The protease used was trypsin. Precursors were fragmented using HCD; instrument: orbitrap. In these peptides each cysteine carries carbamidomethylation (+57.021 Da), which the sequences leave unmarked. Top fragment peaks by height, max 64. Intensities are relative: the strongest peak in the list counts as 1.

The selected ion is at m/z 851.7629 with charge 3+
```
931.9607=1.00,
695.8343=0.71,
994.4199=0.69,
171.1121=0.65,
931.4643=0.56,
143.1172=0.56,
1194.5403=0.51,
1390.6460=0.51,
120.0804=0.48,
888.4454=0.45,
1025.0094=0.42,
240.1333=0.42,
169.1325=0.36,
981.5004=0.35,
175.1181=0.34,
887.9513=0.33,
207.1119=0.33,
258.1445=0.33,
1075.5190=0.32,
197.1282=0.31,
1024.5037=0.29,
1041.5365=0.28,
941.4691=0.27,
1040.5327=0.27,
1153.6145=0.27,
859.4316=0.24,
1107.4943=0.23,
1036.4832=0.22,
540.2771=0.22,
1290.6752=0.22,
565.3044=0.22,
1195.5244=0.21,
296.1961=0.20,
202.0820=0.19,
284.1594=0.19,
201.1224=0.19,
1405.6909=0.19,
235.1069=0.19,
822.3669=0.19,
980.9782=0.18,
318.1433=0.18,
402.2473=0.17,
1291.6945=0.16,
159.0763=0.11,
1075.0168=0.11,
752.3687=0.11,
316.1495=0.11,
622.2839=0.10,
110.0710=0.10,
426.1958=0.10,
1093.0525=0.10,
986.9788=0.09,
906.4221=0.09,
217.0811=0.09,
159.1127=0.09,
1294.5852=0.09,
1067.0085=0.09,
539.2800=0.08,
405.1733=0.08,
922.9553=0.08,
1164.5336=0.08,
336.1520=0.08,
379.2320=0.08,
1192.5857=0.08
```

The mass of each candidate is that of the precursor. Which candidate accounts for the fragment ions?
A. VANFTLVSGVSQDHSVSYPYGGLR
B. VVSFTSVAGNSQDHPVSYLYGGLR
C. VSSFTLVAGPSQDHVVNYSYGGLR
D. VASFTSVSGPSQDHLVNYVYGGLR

Option D.

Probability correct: 99%
Ion assignments: {"y1": 175.1181, "y4": 402.2473, "y5": 565.3044, "y8": 941.4691, "y9": 1040.5327, "y10": 1153.6145, "y11": 1290.6752, "y12": 1405.6909, "y15++": 859.4316, "y16++": 887.9513, "y17++": 931.4643, "y18++": 980.9782, "y19++": 1024.5037, "y20++": 1075.0168, "b2": 171.1121, "b3": 258.1445, "y17-NH3++": 922.9553, "b3-H2O": 240.1333, "a2": 143.1172, "int. SFT-H2O": 318.1433, "int. SFT": 336.1520, "int. YVY": 426.1958, "imm H": 110.0710, "imm F": 120.0804, "y16++ isotope": 888.4454, "y17++ isotope": 931.9607, "y19++ isotope": 1025.0094, "y9 isotope": 1041.5365}